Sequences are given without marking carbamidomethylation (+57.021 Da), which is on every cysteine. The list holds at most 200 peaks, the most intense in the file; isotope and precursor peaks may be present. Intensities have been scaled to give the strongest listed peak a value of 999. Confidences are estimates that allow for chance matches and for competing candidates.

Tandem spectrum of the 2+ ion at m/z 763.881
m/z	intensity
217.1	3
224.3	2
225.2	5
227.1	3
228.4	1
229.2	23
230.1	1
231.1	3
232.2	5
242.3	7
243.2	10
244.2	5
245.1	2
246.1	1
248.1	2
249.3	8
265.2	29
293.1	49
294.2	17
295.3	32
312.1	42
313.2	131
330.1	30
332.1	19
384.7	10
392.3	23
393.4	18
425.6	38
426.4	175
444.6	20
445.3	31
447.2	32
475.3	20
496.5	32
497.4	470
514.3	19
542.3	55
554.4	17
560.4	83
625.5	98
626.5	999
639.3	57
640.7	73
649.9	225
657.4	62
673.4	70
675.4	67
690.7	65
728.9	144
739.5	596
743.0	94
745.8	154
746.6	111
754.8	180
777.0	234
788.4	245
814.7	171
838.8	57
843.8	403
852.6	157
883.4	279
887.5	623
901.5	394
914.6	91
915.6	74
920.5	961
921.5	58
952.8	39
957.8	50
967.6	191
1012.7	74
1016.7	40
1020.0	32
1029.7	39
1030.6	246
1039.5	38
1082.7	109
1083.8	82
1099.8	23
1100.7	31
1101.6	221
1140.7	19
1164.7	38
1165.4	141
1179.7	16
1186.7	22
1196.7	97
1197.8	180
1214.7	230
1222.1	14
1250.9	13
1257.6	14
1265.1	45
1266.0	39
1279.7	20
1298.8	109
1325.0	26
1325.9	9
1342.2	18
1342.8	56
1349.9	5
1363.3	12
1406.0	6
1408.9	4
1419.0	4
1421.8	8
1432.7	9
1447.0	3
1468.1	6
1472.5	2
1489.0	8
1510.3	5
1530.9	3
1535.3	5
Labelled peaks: 313.2 is y2 +QR[Label:13C(6)15N(4)], 426.4 is y3 +I, 497.4 is y4 +A, 626.5 is y5 +E, 739.5 is y6 +I, 852.6 is y7 +L, 967.6 is y8 +D, 1082.7 is y9 +D, 1197.8 is y10 +D, 1298.8 is y11 +T, 649.9 is y11 2+, 229.2 is b2 +DL, 330.1 is b3 +T, 445.3 is b4 +D, 560.4 is b5 +D, 675.4 is b6 +D, 788.4 is b7 +L, 901.5 is b8 +I, 1030.6 is b9 +E, 1101.6 is b10 +A, 1214.7 is b11 +I, 1342.8 is b12 +Q, 295.3 is y2-H2O, 475.3 is y8-H2O 2+, 312.1 is b3-H2O, 542.3 is b5-H2O, 657.4 is b6-H2O, 883.4 is b8-H2O, 1196.7 is b11-H2O, 1186.7 is a11, 754.8 is precursor-H2O 2+, 1083.8 is y9 13C
Rank 1: DLTDDDLIEAIQR[Label:13C(6)15N(4)]
Reliability: confident
Mods: a heavy SILAC label on R13
Monoisotopic mass: 1525.7499 Da
Intensity explained: 55%
Bond coverage: 11 of 12
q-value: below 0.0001
Protein match: UPF0637 protein NWMN_0972 (NWMN_0972, A6QFW2)
Position in protein: 147-159
Stretches of unproven order: D1-L2

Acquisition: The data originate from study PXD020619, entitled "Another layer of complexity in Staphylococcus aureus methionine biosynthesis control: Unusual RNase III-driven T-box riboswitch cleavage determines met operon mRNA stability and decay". The specimen is from Staphylococcus aureus subsp. aureus str. Newman. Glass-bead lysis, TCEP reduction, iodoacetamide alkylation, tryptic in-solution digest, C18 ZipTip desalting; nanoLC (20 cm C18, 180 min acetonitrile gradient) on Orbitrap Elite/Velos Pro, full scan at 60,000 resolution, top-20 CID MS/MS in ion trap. Recorded for this sample: strain: Newman; material: cells; medium: chemically defined medium without methionine; treatment: methionine addition after methionine deprivation; dose: 10 mM methionine. The proteins had been digested by trypsin. Fragment masses are of low resolution, good to about 0.5 m/z.